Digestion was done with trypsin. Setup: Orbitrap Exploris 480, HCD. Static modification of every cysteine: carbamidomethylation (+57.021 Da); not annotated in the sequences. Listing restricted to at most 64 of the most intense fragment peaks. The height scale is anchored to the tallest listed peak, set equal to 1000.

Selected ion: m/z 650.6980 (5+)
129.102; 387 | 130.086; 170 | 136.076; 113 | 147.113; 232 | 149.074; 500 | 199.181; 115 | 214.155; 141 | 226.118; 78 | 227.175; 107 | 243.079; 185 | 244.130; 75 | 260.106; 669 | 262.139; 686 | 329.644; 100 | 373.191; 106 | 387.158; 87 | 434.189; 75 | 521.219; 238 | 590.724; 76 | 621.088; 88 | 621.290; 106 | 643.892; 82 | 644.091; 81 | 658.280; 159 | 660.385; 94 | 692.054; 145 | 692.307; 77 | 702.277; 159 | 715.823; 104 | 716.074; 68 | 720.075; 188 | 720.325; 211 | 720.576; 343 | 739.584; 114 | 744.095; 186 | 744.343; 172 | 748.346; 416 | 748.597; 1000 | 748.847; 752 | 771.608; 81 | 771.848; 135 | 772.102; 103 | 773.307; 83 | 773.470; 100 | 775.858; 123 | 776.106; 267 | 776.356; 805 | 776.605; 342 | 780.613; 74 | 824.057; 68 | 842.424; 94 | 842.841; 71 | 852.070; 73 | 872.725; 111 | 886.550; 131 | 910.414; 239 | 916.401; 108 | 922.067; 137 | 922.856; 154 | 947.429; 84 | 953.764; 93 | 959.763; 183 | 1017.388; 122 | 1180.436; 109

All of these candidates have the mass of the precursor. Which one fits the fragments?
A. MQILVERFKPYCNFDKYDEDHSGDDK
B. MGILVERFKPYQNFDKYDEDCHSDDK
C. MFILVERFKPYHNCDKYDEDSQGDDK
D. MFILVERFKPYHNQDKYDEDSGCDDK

(A)
Ion types: b and y; matched: 19 for A, 2 for B, 3 for C and 2 for D.

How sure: 0.99
Interpreted peaks: 147.113 is y1, 262.139 is y2, 434.189 is y4, 521.219 is y5, 658.280 is y6, 329.644 is y6(2+), 773.307 is y7, 387.158 is y7(2+), 1017.388 is y9, 1180.436 is y10, 590.724 is y10(2+), 842.841 is y14(2+), 922.856 is y15(2+), 702.277 is y17(3+), 922.067 is y22(3+), 959.763 is y23(3+), 260.106 is b2, 373.191 is b3, 910.414 is b21(3+), 129.102 is y1-H2O, 130.086 is y1-NH3, 244.130 is y2-H2O, 243.079 is b2-NH3, 136.076 is imm(Y)